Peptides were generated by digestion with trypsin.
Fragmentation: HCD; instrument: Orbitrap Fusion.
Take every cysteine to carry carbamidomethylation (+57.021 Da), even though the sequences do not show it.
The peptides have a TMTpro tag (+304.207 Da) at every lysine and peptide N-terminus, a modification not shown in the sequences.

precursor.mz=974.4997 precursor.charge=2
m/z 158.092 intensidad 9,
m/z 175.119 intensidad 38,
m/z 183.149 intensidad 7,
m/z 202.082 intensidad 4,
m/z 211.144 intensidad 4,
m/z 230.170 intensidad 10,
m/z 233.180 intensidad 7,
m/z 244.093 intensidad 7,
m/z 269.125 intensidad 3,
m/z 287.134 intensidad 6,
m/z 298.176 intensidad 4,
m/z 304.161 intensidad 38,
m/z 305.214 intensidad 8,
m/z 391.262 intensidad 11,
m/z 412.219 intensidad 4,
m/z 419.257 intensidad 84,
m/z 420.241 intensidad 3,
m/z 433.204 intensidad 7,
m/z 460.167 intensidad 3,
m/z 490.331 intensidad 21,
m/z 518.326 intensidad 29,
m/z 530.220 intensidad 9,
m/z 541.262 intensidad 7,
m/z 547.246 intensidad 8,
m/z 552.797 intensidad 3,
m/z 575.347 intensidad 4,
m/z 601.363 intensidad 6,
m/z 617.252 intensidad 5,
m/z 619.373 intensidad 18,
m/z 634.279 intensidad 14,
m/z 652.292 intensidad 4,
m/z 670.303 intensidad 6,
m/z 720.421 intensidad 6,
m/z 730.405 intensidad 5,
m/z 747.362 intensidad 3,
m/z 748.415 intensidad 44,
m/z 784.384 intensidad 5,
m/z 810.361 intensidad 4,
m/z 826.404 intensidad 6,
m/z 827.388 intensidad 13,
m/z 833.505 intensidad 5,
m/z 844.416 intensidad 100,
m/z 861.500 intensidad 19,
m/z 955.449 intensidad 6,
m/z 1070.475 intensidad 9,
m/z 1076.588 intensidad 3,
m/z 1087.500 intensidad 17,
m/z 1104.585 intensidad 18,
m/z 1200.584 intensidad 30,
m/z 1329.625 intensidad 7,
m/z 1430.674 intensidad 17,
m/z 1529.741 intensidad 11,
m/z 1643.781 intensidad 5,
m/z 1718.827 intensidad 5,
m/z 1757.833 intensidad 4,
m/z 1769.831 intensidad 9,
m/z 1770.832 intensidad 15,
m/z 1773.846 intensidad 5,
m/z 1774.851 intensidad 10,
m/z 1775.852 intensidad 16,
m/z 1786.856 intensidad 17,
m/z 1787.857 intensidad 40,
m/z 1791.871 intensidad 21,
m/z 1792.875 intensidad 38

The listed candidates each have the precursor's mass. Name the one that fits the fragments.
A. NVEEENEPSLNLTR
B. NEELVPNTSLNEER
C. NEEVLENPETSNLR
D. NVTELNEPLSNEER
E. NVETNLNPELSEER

NVTELNEPLSNEER, labeled D. For the b and y ions, the match counts are 5 for A, 7 for B, 3 for C, 18 for D and 9 for E.

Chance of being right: 99%
Marked peaks: 158.092 y_1-17, 175.119 y_1, 183.149 int. PL-28, 202.082 int. SN, 211.144 int. PL, 244.093 int. NE, 287.134 y_2-17, 298.176 int. PLS, 304.161 y_2, 305.214 cleaved tag, 391.262 a_1, 412.219 int. PLSN, 419.257 b_1, 433.204 y_3, 460.167 int. SNEE, 490.331 a_2, 518.326 b_2, 530.220 y_4-17, 541.262 int. PLSNE, 547.246 y_4, 601.363 b_3-18, 617.252 y_5-17, 619.373 b_3, 634.279 y_5, 670.303 int. PLSNEE, 720.421 a_4, 730.405 b_4-18, 747.362 y_6, 748.415 b_4, 826.404 y_7-18, 827.388 y_7-17, 833.505 a_5, 844.416 y_7, 861.500 b_5, 955.449 y_8-18, 1070.475 y_9-17, 1076.588 a_7, 1087.500 y_9, 1104.585 b_7, 1200.584 y_10, 1329.625 y_11, 1430.674 y_12, 1529.741 y_13